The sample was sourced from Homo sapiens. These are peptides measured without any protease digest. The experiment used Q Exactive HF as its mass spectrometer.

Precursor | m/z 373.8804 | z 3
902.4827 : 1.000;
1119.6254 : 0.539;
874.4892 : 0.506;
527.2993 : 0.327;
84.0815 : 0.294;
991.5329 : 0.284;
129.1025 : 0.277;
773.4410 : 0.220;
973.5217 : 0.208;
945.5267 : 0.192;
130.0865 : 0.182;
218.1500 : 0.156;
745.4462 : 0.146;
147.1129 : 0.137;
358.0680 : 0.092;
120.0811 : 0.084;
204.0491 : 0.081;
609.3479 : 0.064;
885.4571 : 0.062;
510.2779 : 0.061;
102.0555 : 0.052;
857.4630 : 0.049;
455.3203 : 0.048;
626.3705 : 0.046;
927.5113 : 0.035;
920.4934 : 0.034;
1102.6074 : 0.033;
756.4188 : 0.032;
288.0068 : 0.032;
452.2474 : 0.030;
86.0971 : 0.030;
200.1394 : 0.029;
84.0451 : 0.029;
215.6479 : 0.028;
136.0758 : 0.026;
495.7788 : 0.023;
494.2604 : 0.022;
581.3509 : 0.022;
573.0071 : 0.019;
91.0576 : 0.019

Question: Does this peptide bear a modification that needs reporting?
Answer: The answer is no.

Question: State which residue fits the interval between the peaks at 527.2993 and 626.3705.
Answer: The gap amounts to 99.0712; the matching residue is valine (V) at residue mass 99.0684.

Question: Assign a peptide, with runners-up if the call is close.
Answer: RVRDVFEAK - 99%

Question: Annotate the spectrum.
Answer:
mz,ion
84.0451,imm. E-H2O
84.0815,imm. K-NH3
102.0555,imm. E
129.1025,y1-H2O
130.0865,y1-NH3
147.1129,y1
200.1394,y2-H2O
218.1500,y2
494.2604,y4
510.2779,b4-NH3
527.2993,b4
609.3479,b5-NH3
626.3705,b5
745.4462,a6
756.4188,b6-NH3
773.4410,b6
874.4892,a7
885.4571,b7-NH3
902.4827,b7
945.5267,a8
973.5217,b8
1119.6254,prec

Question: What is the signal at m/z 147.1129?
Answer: m/z 147.1129 is y1: the last residue (K), charge 1+.

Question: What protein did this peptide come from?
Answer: Inosine-5'-monophosphate dehydrogenase 2 (IMPDH2, P12268), residues 126 to 134.